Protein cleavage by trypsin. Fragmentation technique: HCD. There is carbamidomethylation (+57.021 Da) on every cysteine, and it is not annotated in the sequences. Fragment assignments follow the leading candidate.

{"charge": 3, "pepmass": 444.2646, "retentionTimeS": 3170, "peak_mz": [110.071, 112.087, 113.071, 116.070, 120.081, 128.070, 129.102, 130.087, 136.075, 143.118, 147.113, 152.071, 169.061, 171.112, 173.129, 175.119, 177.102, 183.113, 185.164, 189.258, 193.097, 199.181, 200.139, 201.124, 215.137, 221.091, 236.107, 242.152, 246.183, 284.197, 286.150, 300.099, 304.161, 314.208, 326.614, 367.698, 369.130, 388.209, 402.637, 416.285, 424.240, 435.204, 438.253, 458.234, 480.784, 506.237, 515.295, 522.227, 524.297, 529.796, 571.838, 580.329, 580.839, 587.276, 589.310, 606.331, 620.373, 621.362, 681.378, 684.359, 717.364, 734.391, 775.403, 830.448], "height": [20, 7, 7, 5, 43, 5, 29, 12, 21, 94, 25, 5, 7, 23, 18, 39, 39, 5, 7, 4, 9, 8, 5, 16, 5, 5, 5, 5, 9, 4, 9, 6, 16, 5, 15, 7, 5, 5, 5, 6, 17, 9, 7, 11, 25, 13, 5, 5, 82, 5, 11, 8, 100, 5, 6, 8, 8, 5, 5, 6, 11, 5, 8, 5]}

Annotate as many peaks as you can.
y1 +R 175.119
y5 606.331
y6 +Q 734.391
y6++ 367.698
y7++ +I 424.240
y8++ +L 480.784
y9++ +S 524.297
y10++ +L 580.839
b2 +GI 171.112
b3 +L 284.197
y5-NH3 589.310
y6-NH3 717.364
y7-NH3 830.448
y9-H2O++ 515.295
y10-H2O++ 571.838
a2 143.118
LS-CO internal 173.129
LS-H2O internal 183.113
LS internal 201.124
IQ internal 242.152
ILS internal 314.208
imm. R-NH3 112.087

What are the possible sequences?
GILSLIQSSTRR, 0.99

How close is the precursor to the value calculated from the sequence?
Theoretical m/z 444.2649; mass error -0.7 ppm.